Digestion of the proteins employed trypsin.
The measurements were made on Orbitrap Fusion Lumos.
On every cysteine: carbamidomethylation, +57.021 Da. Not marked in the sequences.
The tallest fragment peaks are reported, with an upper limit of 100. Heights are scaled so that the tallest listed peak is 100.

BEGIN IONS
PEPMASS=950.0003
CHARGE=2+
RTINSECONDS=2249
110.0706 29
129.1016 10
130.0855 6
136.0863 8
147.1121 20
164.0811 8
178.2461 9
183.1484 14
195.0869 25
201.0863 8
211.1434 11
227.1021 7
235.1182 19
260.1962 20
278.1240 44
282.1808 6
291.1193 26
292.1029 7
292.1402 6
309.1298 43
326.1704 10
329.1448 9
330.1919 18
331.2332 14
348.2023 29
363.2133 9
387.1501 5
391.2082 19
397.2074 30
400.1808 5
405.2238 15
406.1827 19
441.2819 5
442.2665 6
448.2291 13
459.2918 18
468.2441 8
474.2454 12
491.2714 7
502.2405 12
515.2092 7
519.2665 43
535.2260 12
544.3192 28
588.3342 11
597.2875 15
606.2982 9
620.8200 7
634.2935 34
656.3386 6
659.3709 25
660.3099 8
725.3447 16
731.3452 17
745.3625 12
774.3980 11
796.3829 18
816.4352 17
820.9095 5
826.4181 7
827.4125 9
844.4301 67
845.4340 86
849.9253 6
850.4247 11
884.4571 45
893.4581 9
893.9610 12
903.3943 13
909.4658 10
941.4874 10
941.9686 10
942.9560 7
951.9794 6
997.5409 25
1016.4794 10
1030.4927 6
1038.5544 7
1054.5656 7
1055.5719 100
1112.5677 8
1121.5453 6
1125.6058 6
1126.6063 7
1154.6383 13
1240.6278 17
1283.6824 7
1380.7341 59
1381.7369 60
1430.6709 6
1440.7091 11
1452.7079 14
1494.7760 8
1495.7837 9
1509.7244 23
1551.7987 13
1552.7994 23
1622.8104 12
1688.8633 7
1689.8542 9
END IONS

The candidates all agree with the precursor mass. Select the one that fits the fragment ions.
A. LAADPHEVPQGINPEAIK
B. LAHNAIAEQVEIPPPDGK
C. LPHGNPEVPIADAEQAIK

LPHGNPEVPIADAEQAIK, option C.

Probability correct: 99%
Assigned peaks: [(110.0706, "imm. H"), (129.1016, "y1-H2O"), (130.0855, "y1-NH3"), (147.1121, "y1"), (183.1484, "a2"), (195.0869, "HG internal"), (201.0863, "AE internal"), (211.1434, "b2"), (227.1021, "PE internal"), (235.1182, "PH internal"), (260.1962, "y2"), (282.1808, "PIA internal"), (292.1402, "PHG internal"), (309.1298, "HGN internal"), (326.1704, "PEV internal"), (329.1448, "AEQ internal"), (330.1919, "b3-H2O"), (331.2332, "y3"), (348.2023, "b3"), (387.1501, "ADAE internal"), (397.2074, "PIAD internal"), (400.1808, "AEQA internal"), (405.2238, "b4"), (406.1827, "PHGN internal"), (441.2819, "y4-H2O"), (442.2665, "y4-NH3"), (459.2918, "y4"), (468.2441, "PIADA internal"), (491.2714, "a5"), (502.2405, "b5-NH3"), (519.2665, "b5"), (588.3342, "y5"), (597.2875, "PIADAE internal"), (620.8200, "b12++"), (656.3386, "b13++"), (659.3709, "y6"), (745.3625, "b7"), (774.3980, "y7"), (816.4352, "a8"), (826.4181, "b8-H2O"), (844.4301, "b8"), (845.4340, "y8"), (884.4571, "y17-H2O++"), (893.4581, "y17++"), (893.9610, "y17++ 13C"), (941.4874, "b9"), (1038.5544, "y10-NH3"), (1054.5656, "b10"), (1055.5719, "y10"), (1125.6058, "b11"), (1126.6063, "b11 13C"), (1154.6383, "y11"), (1240.6278, "b12"), (1283.6824, "y12"), (1380.7341, "y13"), (1381.7369, "y13 13C"), (1440.7091, "b14"), (1494.7760, "y14"), (1495.7837, "y14 13C"), (1551.7987, "y15"), (1552.7994, "y15 13C"), (1688.8633, "y16"), (1689.8542, "y16 13C")]